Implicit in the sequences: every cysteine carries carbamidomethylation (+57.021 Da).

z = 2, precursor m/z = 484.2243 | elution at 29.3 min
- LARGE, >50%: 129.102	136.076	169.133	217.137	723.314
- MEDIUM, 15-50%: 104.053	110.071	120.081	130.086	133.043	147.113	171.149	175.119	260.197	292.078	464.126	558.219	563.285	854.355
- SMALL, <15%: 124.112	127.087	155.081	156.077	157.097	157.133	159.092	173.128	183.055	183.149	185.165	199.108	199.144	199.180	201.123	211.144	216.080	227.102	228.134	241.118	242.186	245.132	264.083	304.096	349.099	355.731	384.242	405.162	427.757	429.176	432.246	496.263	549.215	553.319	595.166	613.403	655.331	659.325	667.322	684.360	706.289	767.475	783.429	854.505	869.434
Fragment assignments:
* 147.113 = y1 +K
* 260.197 = y2 +I
* 432.246 = y4 +GD
* 563.285 = y5 +M
* 723.314 = y6 +C
* 854.355 = y7 +M
* 245.132 = b2 +LM
* 405.162 = b3 +C
* 129.102 = y1-H2O
* 130.086 = y1-NH3
* 242.186 = y2-H2O
* 706.289 = y6-NH3
* 217.137 = a2
* 304.096 = int. MGD
* 349.099 = int. CMG
* 464.126 = int. CMGD
* 104.053 = imm. M
* 133.043 = imm. C(cam)
Best candidate: LMCMGDIK (0.99)
Formula: C39H70N10O12S3; Protein match: E3 ubiquitin-protein ligase HECTD1 (HECTD1, Q9ULT8); Species: Homo sapiens; Precursor neutral mass: 966.434 Da

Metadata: organism=Homo sapiens. Recorded for this sample: material: right atrium biopsy; clinical group: mitral valve regurgitation; fraction: 5. Proteolytic enzyme: trypsin. Tandem mass spectra were obtained on Q Exactive by means of HCD fragmentation.